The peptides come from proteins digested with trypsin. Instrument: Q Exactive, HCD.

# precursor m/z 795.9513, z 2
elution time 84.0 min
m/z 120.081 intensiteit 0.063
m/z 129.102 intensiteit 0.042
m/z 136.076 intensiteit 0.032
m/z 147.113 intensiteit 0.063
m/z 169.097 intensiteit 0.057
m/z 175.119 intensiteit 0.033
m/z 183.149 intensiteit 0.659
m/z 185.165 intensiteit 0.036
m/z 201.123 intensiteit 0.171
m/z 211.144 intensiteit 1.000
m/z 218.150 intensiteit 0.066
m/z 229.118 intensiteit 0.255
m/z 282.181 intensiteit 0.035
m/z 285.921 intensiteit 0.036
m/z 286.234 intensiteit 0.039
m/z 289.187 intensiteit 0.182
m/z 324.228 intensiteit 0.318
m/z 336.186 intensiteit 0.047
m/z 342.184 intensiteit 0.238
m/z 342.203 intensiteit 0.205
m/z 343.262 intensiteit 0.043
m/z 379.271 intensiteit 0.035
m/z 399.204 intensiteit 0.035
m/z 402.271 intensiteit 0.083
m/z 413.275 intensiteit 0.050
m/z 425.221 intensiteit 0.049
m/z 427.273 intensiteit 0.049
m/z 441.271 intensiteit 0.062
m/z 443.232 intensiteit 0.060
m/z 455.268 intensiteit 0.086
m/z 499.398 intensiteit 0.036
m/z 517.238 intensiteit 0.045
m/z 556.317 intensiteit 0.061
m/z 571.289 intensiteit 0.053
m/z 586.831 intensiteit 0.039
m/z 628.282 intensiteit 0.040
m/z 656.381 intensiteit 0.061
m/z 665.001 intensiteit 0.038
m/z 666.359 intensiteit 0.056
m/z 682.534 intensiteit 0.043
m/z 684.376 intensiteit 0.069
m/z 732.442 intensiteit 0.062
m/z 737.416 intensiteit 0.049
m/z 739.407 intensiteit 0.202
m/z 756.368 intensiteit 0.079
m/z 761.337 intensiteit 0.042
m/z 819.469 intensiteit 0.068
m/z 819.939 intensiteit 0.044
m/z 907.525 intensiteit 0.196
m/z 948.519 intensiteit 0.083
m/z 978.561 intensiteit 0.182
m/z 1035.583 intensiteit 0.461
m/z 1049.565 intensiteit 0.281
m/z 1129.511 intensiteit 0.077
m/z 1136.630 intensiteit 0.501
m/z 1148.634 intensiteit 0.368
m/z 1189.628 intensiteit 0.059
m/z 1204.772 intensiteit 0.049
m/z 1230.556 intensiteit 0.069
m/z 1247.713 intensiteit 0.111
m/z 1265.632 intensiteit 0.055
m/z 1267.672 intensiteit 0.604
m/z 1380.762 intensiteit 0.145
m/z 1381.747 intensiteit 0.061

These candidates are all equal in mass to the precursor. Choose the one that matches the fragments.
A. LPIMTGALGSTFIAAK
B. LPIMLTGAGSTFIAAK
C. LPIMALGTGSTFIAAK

Result: A, LPIMTGALGSTFIAAK.

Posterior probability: 0.99
What each peak is: 211.144 [b2], 183.149 [a2], 1267.672 [y13], 1136.630 [y12], 1035.583 [y11], 324.228 [b3], 342.184 [internal PIM], 739.407 [y15++], 907.525 [y9], 978.561 [y10], 289.187 [y3], 201.123 [y2-NH3], 1380.762 [y14], 455.268 [b4], 402.271 [y4], 684.376 [b7], 218.150 [y2], 120.081 [imm(F)], 147.113 [y1], 556.317 [b5], 656.381 [a7], 443.232 [internal PIMT], 1189.628 [b12], 666.359 [b7-H2O], 571.289 [internal PIMTGA], 427.273 [a4], 737.416 [y7], 129.102 [y1-H2O]